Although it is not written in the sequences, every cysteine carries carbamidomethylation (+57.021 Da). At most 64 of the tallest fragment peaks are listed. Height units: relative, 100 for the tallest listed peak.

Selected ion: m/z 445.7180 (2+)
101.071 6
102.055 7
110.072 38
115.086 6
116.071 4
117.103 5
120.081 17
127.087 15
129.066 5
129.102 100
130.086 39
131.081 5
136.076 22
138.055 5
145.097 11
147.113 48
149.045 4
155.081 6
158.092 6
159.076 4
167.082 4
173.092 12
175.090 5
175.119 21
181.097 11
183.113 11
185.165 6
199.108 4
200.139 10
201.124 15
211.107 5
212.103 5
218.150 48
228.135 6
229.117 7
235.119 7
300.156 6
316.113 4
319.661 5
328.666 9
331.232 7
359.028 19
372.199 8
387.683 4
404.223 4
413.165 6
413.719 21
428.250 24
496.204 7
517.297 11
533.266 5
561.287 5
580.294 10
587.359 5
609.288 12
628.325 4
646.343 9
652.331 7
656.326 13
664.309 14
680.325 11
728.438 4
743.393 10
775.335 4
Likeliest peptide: M[Oxidation]PEGELAK
Reliability: 99%
PTMs: oxidation on M1
Chemical formula: C37H63N9O14S
Theoretical neutral mass: 889.4215 Da
Mass error: -0.1 ppm
Protein: Eukaryotic translation initiation factor 5A (tif-51, P38672)
Observed mass: 889.421 Da
Stretches of unproven order: G4-E5
Marked peaks: 102.055 = imm(E) | 129.102 = y(1)-H2O | 130.086 = y(1)-NH3 | 147.113 = y(1) | 181.097 = b(2)-CH4SO | 200.139 = y(2)-H2O | 201.124 = y(2)-NH3 | 218.150 = y(2) | 300.156 = internal GEL | 316.113 = internal EGE | 331.232 = y(3) | 372.199 = y(7)++ | 413.165 = internal PEGE | 413.719 = precursor-CH4SO++ | 496.204 = b(5)-CH4SO | 517.297 = y(5) | 609.288 = b(6)-CH4SO | 628.325 = y(6)-H2O | 646.343 = y(6) | 680.325 = b(7)-CH4SO | 743.393 = y(7)

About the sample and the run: Species sampled: Neurospora crassa. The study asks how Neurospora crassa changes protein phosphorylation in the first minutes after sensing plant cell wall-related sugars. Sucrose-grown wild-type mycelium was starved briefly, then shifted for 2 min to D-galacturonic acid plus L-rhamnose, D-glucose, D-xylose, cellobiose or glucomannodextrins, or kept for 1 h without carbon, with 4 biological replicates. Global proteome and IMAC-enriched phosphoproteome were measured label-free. Sample conditions: strain: FGSC 2489; genotype: wild type; medium: Vogel's salts, pre-grown on 2% sucrose; treatment: glucomannodextrins; dose: 2 mM; time: 2 minute. Protein cleavage by trypsin. The instrument in this experiment was Q Exactive.